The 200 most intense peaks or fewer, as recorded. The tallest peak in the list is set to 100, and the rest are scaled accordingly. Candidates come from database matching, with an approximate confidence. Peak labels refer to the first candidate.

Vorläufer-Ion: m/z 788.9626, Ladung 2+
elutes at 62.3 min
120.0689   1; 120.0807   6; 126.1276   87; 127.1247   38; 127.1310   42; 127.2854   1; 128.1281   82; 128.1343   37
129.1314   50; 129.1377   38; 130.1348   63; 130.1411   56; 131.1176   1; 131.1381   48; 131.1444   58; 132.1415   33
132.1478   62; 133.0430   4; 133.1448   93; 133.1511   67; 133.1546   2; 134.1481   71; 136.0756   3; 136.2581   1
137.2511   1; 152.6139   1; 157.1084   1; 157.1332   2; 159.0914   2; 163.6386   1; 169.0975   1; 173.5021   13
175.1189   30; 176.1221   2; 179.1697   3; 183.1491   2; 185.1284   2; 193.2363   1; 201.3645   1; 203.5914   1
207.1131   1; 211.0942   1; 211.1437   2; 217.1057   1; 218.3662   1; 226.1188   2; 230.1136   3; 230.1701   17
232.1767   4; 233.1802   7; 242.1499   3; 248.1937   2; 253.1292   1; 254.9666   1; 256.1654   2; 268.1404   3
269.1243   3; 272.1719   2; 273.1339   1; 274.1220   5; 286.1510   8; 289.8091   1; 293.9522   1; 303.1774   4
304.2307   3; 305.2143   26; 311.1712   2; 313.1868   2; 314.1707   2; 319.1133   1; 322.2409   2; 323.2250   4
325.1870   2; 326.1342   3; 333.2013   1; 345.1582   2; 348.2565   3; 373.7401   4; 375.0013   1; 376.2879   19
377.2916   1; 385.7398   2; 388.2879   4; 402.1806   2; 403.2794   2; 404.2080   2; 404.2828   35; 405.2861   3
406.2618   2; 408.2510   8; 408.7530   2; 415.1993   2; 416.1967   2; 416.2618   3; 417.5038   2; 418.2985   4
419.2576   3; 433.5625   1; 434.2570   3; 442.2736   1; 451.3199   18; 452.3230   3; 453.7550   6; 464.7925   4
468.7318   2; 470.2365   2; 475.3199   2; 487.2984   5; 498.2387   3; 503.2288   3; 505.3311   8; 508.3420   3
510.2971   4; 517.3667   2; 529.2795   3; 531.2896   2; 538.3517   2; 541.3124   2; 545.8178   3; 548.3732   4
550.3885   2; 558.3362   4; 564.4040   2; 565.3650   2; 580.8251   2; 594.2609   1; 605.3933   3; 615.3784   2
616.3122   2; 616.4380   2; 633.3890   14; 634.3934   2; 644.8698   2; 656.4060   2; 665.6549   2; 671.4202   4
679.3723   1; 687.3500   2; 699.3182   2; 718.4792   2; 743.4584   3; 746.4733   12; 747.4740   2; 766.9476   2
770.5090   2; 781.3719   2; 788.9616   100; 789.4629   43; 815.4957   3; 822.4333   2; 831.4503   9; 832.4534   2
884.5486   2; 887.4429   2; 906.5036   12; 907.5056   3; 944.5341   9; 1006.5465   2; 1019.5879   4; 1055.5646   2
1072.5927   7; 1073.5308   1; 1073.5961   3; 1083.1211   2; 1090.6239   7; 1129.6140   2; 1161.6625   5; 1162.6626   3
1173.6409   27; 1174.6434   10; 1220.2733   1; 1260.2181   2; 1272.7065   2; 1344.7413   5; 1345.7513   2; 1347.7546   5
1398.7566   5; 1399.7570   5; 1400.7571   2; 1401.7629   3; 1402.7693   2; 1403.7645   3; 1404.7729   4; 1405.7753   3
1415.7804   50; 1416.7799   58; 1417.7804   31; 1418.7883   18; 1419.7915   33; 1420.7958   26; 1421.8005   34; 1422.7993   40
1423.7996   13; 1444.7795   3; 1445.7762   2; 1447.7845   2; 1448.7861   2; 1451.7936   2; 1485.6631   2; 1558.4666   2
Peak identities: 175.1189 y1 +R | 303.1774 y2 +Q | 416.2618 y3 +I | 487.2984 y4 +A | 558.3362 y5 +A | 671.4202 y6 +L | 831.4503 y7 +C(+57.02) | 944.5341 y8 +L | 1072.5927 y9 +Q | 1173.6409 y10 +T | 404.2828 b1 +(+304.21)-V | 505.3311 b2 +T | 633.3890 b3 +Q | 746.4733 b4 +L | 906.5036 b5 +C(+57.02) | 1019.5879 b6 +L | 1090.6239 b7 +A | 1161.6625 b8 +A | 157.1084 y1-H2O | 286.1510 y2-NH3 | 541.3124 y5-NH3 | 1055.5646 y9-NH3 | 615.3784 b3-H2O | 376.2879 a1 | 605.3933 a3 | 718.4792 a4 | 788.9616 precursor^2 | 256.1654 internal LAA | 313.1868 internal AIQ | 345.1582 internal C(+57.02)LA | 402.1806 internal QLC(+57.02) | 416.1967 internal C(+57.02)LAA | 503.2288 internal TQLC(+57.02) | 133.0430 immonium C(cam) | 305.2143 cleaved tag | 126.1276 reporter | 127.1247 reporter | 127.1310 reporter | 128.1281 reporter | 128.1343 reporter | 129.1314 reporter | 129.1377 reporter | 130.1348 reporter | 130.1411 reporter | 131.1381 reporter | 131.1444 reporter | 132.1415 reporter | 132.1478 reporter | 133.1448 reporter | 133.1511 reporter | 133.1546 reporter | 134.1481 reporter | 176.1221 y1 iso1 | 377.2916 a1 iso1 | 405.2861 b1 iso1 | 634.3934 b3 iso1 | 747.4740 b4 iso1 | 789.4629 precursor^2 iso1 | 832.4534 y7 iso1 | 907.5056 b5 iso1 | 1073.5961 y9 iso1 | 1162.6626 b8 iso1 | 1174.6434 y10 iso1
Proposed peptide: (+304.21)-VTQLC(+57.02)LAAIQR, very strong
Formula: C62[13C]7H122N18[15N]2O19S
Precursor mass error: +1.0 ppm
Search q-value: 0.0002
Neutral mass: 1575.911 Da
Residues whose order the peaks leave open: none

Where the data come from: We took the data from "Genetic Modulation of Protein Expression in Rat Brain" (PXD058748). The material is from Rattus norvegicus. Recorded for this sample: material: whole brain. Cleaved with trypsin. Spectra were recorded on Orbitrap Fusion using HCD fragmentation.